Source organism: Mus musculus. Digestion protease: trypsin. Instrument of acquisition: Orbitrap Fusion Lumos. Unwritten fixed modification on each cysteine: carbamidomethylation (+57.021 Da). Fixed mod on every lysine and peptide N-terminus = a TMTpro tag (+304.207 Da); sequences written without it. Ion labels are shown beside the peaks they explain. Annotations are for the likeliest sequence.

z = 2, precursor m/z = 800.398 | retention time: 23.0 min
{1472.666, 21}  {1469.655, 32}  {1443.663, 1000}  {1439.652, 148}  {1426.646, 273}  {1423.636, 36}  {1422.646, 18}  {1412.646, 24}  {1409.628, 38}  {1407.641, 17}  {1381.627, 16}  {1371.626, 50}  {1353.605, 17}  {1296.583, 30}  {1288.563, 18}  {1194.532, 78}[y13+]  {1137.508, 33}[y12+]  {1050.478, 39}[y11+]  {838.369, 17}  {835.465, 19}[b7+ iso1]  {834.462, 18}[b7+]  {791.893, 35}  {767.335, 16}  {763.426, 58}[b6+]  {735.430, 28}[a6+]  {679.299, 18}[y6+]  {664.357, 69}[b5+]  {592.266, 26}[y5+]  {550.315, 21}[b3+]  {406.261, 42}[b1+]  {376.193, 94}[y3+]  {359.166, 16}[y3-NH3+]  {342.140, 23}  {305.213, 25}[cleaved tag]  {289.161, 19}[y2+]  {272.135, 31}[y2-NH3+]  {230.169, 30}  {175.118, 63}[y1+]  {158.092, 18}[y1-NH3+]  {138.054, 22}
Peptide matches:
1. TGSGGVASSSESNR: 99%
Modified residues: only the fixed ones
Elemental formula: C56[13C]7H107N19[15N]2O27
Bond coverage: 11 of 13
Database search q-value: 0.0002
Source protein: Splicing factor 3A subunit 2 (Sf3a2, Q62203)
Position in protein: 11-24
Stretches of unproven order: S10-E11